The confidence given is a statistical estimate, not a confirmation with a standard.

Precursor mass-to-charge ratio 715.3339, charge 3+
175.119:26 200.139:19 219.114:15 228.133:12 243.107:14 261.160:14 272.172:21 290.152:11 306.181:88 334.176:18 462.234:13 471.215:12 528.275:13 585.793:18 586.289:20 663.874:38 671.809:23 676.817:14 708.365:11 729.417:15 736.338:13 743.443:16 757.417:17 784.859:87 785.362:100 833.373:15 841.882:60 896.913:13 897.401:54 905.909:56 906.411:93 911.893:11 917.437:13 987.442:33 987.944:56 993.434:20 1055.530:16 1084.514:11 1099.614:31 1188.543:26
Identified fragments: 175.119 = y1, 272.172 = y2, 729.417 = y6, 1055.530 = y8, 528.275 = y8++, 585.793 = y9++, 671.809 = y11++, 736.338 = y12++, 784.859 = y13++, 841.882 = y14++, 905.909 = y15++, 987.442 = y16++, 334.176 = b2, 462.234 = b3, 833.373 = y14-NH3++, 896.913 = y15-H2O++, 897.401 = y15-NH3++, 306.181 = a2, 243.107 = int(QN), 586.289 = y9++ isotope, 785.362 = y13++ isotope, 906.411 = y15++ isotope, 987.944 = y16++ isotope
Interpretation: [Carbamidomethyl]-LYQNPEGDDYYPFGRPR (probable, 85%) or something unlisted (outside chance, 15%)
Mods: carbamidomethylation on the N-terminus
Molecular formula: C97H134N26O30
Monoisotopic mass: 2142.9759 Da
Mass error: +1.8 ppm
Share of listed intensity explained: 75%
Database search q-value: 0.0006
Precursor neutral mass: 2142.980 Da
Order not fixed by the main ion series: G7-D8, P12-R15

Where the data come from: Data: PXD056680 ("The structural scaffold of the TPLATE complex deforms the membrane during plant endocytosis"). organism=Arabidopsis thaliana. Peptides were generated by digestion with trypsin.